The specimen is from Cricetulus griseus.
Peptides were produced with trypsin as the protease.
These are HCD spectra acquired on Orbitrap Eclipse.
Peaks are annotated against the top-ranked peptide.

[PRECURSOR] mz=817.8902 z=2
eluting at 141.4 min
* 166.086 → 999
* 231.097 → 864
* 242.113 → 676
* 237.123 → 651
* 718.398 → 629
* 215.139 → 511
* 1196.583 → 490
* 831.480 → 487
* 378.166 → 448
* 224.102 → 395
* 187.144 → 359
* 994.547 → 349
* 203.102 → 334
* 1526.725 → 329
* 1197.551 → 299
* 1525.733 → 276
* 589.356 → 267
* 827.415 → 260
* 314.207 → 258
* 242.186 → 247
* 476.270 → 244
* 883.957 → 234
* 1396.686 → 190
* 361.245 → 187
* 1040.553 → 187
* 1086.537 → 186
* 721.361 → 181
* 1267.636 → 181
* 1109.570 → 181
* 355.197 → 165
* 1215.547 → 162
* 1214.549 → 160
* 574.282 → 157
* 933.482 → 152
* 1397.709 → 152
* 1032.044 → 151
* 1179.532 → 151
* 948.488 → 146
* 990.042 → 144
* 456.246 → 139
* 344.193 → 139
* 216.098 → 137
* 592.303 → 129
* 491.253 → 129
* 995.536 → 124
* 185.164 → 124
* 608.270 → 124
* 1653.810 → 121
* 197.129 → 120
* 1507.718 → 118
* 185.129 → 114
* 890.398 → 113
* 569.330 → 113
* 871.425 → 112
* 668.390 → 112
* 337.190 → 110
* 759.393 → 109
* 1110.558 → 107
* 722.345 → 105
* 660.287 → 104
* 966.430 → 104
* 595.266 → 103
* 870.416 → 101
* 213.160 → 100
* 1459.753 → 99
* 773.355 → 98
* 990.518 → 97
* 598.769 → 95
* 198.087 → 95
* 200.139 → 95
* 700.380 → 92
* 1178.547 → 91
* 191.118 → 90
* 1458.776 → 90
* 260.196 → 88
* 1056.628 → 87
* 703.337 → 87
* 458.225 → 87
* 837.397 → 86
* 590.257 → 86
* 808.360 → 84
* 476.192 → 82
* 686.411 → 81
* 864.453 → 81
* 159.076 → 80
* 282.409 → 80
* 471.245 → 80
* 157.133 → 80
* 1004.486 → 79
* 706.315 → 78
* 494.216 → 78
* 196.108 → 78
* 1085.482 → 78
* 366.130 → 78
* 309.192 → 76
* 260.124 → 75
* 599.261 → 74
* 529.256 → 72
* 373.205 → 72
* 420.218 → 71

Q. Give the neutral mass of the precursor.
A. The calculation (m/z − 1.00728) × 2 returns 1633.766 Da.

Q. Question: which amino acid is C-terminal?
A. F, phenylalanine.

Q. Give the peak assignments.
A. 166.086 [y1], 203.102 [a2], 231.097 [b2], 237.123 [y2], 378.166 [b3], 458.225 [internal NTEL], 491.253 [b4], 574.282 [b5-H2O], 592.303 [b5], 721.361 [b6-H2O], 870.416 [b7], 871.425 [b7+i], 966.430 [b8-H2O], 1085.482 [b9], 1214.549 [b10], 1215.547 [b10+i]

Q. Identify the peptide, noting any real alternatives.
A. TEFLTFMNTELAAF
ID confidence: confident, 99%
Other contenders: none found

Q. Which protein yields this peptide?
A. Protein S100 (H671_1g3381, A0A061II04), residues 34 to 47; the same sequence is also encoded elsewhere (other genes: 1).